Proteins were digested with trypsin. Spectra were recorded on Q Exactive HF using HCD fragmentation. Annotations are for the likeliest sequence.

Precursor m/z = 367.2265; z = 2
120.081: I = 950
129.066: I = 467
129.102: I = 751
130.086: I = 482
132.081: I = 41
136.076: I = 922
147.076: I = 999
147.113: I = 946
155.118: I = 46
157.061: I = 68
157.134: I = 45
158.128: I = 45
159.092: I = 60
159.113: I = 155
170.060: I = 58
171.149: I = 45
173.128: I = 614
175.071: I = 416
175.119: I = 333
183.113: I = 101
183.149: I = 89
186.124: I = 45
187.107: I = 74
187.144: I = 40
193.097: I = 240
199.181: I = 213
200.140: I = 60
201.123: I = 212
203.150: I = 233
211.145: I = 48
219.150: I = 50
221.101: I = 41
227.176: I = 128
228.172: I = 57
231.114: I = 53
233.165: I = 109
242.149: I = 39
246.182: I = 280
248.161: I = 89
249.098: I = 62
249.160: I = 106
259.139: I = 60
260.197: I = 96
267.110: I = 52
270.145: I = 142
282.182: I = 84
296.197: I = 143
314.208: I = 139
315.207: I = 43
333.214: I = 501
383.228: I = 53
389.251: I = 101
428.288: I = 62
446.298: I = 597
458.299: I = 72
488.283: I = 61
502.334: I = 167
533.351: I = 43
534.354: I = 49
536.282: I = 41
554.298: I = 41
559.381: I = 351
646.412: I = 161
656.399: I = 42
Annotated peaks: 129.102 y1-H2O; 130.086 y1-NH3; 147.076 a2; 147.113 y1; 157.061 b2-H2O; 175.071 b2; 228.172 y2-H2O; 246.182 y2; 270.145 b3-H2O; 296.197 int(SIL-H2O); 314.208 int(SIL); 315.207 y3-H2O; 333.214 y3; 383.228 b4-H2O; 428.288 y4-H2O; 446.298 y4; 559.381 y5; 646.412 y6
Call: SSILSVK - 0.99
Molecular formula: C32H60N8O11 | Monoisotopic mass: 732.4382 Da | Precursor error: +0.4 ppm | Share of listed intensity explained: 48% | Backbone bonds with an ion: 6 of 6 | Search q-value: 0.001 | Protein's organism: Gallus gallus | Neutral mass: 732.438 Da | Residues whose order the peaks leave open: none